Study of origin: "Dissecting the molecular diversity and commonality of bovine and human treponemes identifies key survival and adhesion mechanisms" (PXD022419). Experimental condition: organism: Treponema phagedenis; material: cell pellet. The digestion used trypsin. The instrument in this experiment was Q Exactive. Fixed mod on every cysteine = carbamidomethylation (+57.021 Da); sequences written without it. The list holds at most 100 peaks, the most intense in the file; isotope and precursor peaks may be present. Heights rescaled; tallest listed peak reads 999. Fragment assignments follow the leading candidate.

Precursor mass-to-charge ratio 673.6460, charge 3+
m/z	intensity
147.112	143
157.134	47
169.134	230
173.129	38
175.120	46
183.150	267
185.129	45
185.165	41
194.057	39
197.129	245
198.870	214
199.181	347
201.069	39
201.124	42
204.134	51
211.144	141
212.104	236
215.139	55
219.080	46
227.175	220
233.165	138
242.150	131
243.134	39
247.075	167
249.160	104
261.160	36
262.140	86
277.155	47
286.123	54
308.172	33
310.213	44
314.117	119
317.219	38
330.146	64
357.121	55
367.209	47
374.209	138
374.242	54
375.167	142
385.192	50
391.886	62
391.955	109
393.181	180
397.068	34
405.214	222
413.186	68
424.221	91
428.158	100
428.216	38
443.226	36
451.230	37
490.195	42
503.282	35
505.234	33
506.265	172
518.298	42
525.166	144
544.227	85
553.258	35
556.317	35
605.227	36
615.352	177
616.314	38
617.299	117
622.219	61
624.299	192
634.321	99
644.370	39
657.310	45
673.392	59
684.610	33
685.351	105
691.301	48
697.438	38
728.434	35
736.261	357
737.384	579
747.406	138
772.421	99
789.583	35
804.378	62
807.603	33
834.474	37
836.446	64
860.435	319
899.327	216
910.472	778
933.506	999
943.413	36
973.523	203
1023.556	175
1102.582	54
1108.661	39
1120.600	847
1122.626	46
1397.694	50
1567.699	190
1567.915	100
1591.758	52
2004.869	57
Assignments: y1 = 147.112; y2 = 262.140; y3 = 393.181; y4 = 506.265; y5 = 634.321; y6 = 747.406; y6(2+) = 374.209; y7 = 910.472; y8 = 1023.556; y9 = 1120.600; b2 = 247.075; b4 = 525.166; b5 = 622.219; b6 = 736.261; b7 = 899.327; y3-18 = 375.167; y5-18 = 616.314; y5-17 = 617.299; a2 = 219.080; internal YLQ = 405.214; internal YDPN = 490.195; internal IYLQ = 518.298; internal PIYLQ = 615.352; internal PIYLQI = 728.434
Peptide: MDYDPNYPIYLQIMDK
Confidence: confident
Not ruled out: -
Modifications: none
Calculated mass: 2017.9165 Da
Mass error: -0.2 ppm
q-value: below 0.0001
Protein match: GntR family transcriptional regulator (FUT82_10530, A0A0B7GU03)
Protein positions: 1-16
Precursor neutral mass: 2017.916 Da